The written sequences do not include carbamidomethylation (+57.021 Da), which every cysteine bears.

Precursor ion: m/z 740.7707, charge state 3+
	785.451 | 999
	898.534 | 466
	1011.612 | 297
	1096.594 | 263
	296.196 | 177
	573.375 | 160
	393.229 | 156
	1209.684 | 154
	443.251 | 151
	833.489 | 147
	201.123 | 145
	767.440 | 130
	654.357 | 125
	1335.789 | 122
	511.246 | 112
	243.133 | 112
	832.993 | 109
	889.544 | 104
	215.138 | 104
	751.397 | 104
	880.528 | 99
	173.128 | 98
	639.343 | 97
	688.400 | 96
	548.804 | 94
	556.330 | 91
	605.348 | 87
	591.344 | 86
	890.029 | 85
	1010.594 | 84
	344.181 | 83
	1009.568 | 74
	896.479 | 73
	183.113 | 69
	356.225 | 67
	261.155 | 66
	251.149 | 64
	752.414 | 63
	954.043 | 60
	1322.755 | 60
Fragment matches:
573.38 y5
688.40 y6 +D
785.45 y7 +P
393.23 y7 2+
898.53 y8 +L
1011.61 y9 +I
1335.79 y12 +PNI
832.99 y16 2+
889.54 y17 2+ +L
954.04 y18 2+ +E
1010.59 y19 2+ +L
201.12 b2 +VT
443.25 b4 +LE
556.33 b5 +L
1096.59 b11
548.80 b11 2+
1209.68 b12 +I
605.35 b12 2+
1322.76 b13 +I
767.44 y7-H2O
880.53 y8-H2O
183.11 b2-H2O
296.20 b3-H2O
173.13 a2
215.14 TL internal
243.13 LE internal
344.18 TLE internal
639.34 PDANLK internal
833.49 y16 2+ isotope
Candidate: VTLELGGKSPNIILPDANLKK (0.99)
Chemical formula: C100H174N26O30; Monoisotopic mass: 2219.2889 Da; Error: +0.6 ppm; Backbone bonds with an ion: 11 of 20; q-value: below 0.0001; Protein match: Aldehyde dehydrogenase (BATR1942_08325, A0ABM5LXD2); Location: 263-283; Neutral mass: 2219.290 Da; Stretches of unproven order: V1-T2, G6-S9, P10-N11, A17-K21

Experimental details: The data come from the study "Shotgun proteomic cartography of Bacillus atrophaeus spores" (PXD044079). Sample origin: Bacillus atrophaeus ATCC 9372. Proteins were digested with trypsin. Spectrometer: Q Exactive HF.